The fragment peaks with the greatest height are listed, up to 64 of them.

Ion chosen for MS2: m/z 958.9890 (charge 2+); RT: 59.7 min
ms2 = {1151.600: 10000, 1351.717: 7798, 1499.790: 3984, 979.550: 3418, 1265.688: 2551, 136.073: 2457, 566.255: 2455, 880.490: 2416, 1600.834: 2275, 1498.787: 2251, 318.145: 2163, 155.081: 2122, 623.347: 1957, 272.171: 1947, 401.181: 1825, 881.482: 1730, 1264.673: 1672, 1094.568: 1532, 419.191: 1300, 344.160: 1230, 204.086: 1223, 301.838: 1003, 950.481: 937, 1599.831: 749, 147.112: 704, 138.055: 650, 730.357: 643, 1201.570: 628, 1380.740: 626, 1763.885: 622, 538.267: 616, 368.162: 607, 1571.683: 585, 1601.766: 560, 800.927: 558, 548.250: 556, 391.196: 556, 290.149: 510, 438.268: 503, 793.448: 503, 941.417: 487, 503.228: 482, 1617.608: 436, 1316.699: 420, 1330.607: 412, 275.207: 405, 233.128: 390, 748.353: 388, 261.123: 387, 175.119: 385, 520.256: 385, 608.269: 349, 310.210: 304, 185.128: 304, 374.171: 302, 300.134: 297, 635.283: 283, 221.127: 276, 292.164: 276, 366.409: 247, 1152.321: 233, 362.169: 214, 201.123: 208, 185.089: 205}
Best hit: GPYTFSIGDVSGLGQYKK (very high, 99%)
Molecular formula: C88H133N21O27; Calculated mass: 1915.9680 Da; Error: -2.4 ppm; Intensity explained: 73%; Bond coverage: 14 of 17; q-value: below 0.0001; Source protein: Ubiquitin-activating enzyme E1 1 (SMACR_01774, A0A8S9A3E3); Species: Sordaria macrospora; Stretches of unproven order: G1-P2, G12-L13, G14-Q15
Explained peaks: y11 1151.600 | y13 1351.717 | y14 isotope 1499.790 | y9 979.550 | imm. Y 136.073 | b5 566.255 | y8 880.490 | y14 1498.787 | b3 318.145 | b2 155.081 | y5 623.347 | b4-18 401.181 | y12 1264.673 | y10 1094.568 | b4 419.191 | PYT-18 internal 344.160 | parent-17^2 950.481 | y15 1599.831 | y1 147.112 | a5 538.267 | b5-18 548.250 | a4 391.196 | a3 290.149 | y3 438.268 | y7 793.448 | y2 275.207 | PY-28 internal 233.128 | b7-18 748.353 | PY internal 261.123 | b3-18 300.134 | b6-18 635.283 | YK internal 292.164 | PYT internal 362.169 | SI internal 201.123

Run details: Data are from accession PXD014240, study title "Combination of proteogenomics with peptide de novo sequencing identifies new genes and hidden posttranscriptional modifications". Sample source (organism): Sordaria macrospora. Experimental condition: strain: R19027 (wild type); genotype: wild type; genome: PRJNA391581; material: mycelium; time: 7 days; medium: BMM liquid medium; method: trypsin digestion, pH 8. The digestion used trypsin.